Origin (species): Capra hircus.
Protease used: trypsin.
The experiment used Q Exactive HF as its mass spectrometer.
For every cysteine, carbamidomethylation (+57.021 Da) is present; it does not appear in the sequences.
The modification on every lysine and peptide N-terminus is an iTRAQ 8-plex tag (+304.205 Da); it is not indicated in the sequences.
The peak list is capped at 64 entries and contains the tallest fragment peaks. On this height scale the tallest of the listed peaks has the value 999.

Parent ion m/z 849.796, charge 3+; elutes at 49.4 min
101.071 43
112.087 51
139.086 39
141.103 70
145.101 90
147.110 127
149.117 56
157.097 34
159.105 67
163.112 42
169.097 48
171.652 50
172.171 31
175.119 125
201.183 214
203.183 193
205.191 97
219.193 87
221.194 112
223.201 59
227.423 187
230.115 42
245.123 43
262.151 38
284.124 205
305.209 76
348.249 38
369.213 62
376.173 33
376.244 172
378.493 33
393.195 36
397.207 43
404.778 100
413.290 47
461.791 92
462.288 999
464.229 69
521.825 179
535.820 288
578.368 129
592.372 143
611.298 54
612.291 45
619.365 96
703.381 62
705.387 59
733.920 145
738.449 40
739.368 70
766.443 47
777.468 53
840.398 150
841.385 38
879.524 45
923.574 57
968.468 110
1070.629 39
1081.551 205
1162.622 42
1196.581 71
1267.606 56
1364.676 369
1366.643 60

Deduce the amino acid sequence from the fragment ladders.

With m/z 849.796 and charge 3+, the precursor has a neutral mass of 2546.366 Da.

y ions read from the C-terminal end; the starting point is water plus a proton (19.018):
y1 175.119: +156.101 = R
y2 262.151: +87.032 = S
y3 393.195: +131.044 = M
y4 464.229: +71.034 = A
y5 611.298: +147.069 = F
y6 739.368: +128.070 = Q
y7 840.398: +101.030 = T
y8 968.468: +128.070 = Q
y9 1081.551: +113.083 = L/I
y10 1196.581: +115.030 = D
y11 1267.606: +71.025 = A
y12 1364.676: +97.070 = P
Intact peptide (MH+) less the final y ion: 1182.70 = a gap of unknown composition

Starting from a proton (1.007), the b series reads from the N-terminus:
b1 376.244: +375.237 = A with the terminal +304.21
b3 923.574: +547.330 = tentatively D + K(+304.21), order unknown
b4 1070.629: +147.055 = F

Given the precursor mass, the b ion at 1070.629 and the y ion at 1364.676 break bonds that are 113.08 apart: L/I

Sequence with mass gaps: A<gap 547.330>FLPADLQTQFAMSR. L stands for leucine or isoleucine, which have the same mass.

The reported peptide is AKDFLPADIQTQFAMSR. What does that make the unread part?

K(+304.21)D weighs 547.327, for the gap of 547.330.
The peptide's calculated mass is 2546.378 Da.

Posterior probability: 99%
Identified fragments:
| m/z | ion |
|---|---|
| 101.071 | Imm-Q |
| 112.087 | Imm-R-NH3 |
| 141.103 | int(PA-CO) |
| 169.097 | int(PA) |
| 175.119 | y1 |
| 230.115 | int(QT) |
| 245.123 | y2-NH3 |
| 262.151 | y2 |
| 284.124 | int(PAD) |
| 348.249 | a1 |
| 376.244 | b1 |
| 393.195 | y3 |
| 397.207 | int(LPAD) |
| 404.778 | b2++ |
| 462.288 | b3++ |
| 464.229 | y4 |
| 535.820 | b4++ |
| 592.372 | b5++ |
| 611.298 | y5 |
| 733.920 | b8++ |
| 739.368 | y6 |
| 840.398 | y7 |
| 923.574 | b3 |
| 968.468 | y8 |
| 1070.629 | b4 |
| 1081.551 | y9 |
| 1196.581 | y10 |
| 1267.606 | y11 |
| 1364.676 | y12 |